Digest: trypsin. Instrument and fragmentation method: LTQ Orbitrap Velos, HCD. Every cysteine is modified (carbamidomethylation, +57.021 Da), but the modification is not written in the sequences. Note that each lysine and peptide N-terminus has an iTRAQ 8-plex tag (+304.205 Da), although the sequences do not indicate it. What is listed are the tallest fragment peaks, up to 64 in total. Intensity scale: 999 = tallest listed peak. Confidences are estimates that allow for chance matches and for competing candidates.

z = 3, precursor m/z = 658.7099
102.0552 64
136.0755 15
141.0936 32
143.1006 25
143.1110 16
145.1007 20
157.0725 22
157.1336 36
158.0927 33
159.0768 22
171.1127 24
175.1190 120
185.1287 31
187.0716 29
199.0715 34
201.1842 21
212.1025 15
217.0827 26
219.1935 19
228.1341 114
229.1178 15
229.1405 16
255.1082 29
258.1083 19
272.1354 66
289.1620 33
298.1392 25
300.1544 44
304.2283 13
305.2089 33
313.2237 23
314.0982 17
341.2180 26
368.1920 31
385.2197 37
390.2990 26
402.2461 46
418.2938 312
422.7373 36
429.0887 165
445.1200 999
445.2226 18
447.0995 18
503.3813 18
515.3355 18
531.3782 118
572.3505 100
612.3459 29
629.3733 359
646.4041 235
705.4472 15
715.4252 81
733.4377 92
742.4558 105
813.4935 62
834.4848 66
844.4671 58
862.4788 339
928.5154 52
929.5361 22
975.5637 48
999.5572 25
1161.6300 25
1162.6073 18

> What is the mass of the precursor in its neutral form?
1973.108 Da, i.e. (m/z − 1.00728) × 3.

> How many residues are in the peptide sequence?
Number of residues: 16.

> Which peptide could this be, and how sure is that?
  LLDSELADALGGLLNR	very strong, 99%

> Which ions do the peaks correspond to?
175.1190 -> y1; 289.1620 -> y2; 402.2461 -> y3; 515.3355 -> y4; 572.3505 -> y5; 629.3733 -> y6; 742.4558 -> y7; 813.4935 -> y8; 928.5154 -> y9; 999.5572 -> y10; 418.2938 -> b1; 531.3782 -> b2; 646.4041 -> b3; 733.4377 -> b4; 862.4788 -> b5; 975.5637 -> b6; 1161.6300 -> b8; 158.0927 -> y1-NH3; 272.1354 -> y2-NH3; 385.2197 -> y3-NH3; 612.3459 -> y6-NH3; 715.4252 -> b4-H2O; 844.4671 -> b5-H2O; 390.2990 -> a1; 503.3813 -> a2; 705.4472 -> a4; 834.4848 -> a5; 157.1336 -> int LA-CO; 159.0768 -> int AD-CO; 171.1127 -> int LG; 185.1287 -> int LA; 187.0716 -> int AD; 199.0715 -> int SE-H2O; 217.0827 -> int SE; 228.1341 -> int LN; 229.1178 -> int LD; 258.1083 -> int ADA; 300.1544 -> int LAD; 341.2180 -> int LLN; 102.0552 -> immonium E; 305.2089 -> intact tag; 229.1405 -> int LN 13C

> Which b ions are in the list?
b1, b2, b3, b4, b5, b6 and b8.